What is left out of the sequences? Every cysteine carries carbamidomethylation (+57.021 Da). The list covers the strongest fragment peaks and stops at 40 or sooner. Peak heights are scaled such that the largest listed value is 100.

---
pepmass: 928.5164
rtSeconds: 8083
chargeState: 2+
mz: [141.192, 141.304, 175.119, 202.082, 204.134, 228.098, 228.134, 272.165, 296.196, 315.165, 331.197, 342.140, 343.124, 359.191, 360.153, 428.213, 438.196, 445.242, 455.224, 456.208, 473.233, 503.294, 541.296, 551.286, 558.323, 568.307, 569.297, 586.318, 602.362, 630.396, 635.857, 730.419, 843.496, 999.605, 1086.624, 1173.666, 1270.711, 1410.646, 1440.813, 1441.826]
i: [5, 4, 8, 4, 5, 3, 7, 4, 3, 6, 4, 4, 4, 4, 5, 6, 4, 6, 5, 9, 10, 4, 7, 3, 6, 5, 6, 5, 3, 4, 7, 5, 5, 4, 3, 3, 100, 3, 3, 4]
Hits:
- INSTGIPSSGVIQVNTIR, 0.99
Modifications: none
Theoretical neutral mass: 1855.0163 Da
Intensity explained: 82%
Bond coverage: 12 of 17
Neutral mass: 1855.018 Da
Order taken from the database: I1-N2, S9-V11, N15-I17
Peak assignments:
mz,ion
175.12,y_1 +R
503.29,y_4 +NTI
602.36,y_5 +V
730.42,y_6 +Q
843.50,y_7 +I
1086.62,y_10 +SGV
1173.67,y_11 +S
1270.71,y_12 +P
635.86,y_12^2
1440.81,y_14 +GI
228.13,b_2 +IN
315.17,b_3 +S
473.23,b_5 +TG
586.32,b_6 +I
455.22,b_5-H2O
456.21,b_5-NH3
568.31,b_6-H2O
569.30,b_6-NH3
445.24,a_5
558.32,a_6
202.08,int. NS
359.19,int. STGI
360.15,int. NSTG
428.21,int. PSSGV
541.30,int. PSSGVI
1441.83,y_14 isotope

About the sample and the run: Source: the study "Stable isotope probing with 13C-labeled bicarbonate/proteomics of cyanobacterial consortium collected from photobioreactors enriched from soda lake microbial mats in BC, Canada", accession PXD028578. The digest was prepared with trypsin. Spectra were recorded on Q Exactive using HCD fragmentation.